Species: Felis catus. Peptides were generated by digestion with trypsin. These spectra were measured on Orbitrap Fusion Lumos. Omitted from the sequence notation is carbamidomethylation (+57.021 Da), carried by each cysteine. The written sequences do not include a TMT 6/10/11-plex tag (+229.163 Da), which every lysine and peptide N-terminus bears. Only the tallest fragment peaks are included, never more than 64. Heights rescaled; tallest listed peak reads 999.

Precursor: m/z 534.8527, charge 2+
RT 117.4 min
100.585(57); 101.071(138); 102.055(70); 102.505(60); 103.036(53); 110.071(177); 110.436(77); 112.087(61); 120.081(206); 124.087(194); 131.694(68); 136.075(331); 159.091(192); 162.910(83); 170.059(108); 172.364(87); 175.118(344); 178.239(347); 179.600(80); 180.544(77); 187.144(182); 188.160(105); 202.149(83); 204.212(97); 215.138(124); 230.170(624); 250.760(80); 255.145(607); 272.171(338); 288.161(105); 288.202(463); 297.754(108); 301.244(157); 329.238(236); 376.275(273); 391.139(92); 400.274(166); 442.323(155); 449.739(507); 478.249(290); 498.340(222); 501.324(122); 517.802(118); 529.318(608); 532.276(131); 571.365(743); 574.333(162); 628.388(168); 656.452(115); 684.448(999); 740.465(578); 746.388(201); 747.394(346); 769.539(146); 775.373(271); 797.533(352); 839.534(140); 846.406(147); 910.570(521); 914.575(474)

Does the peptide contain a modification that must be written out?
None to report.

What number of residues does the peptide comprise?
Peptide length = 7 residues.

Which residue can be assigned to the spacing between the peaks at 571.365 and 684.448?
The residue mass of leucine or isoleucine (L/I) is 113.084, which matches the gap of 113.083.

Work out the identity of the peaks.
175.118: y1 +R, 272.171: y2 +P, 498.340: y4 +LI, 740.465: y6 +LE, 329.238: b1 +V, 442.323: b2 +L, 571.365: b3 +E, 684.448: b4 +L, 797.533: b5 +I, 255.145: y2-NH3, 301.244: a1, 656.452: a4, 769.539: a5, 102.055: imm E, 112.087: imm R-NH3, 230.170: cleaved tag

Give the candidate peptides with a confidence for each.
VLELIPR
Certainty: firm

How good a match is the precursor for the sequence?
m/z (calc) = 534.8526; error = +0.3 ppm.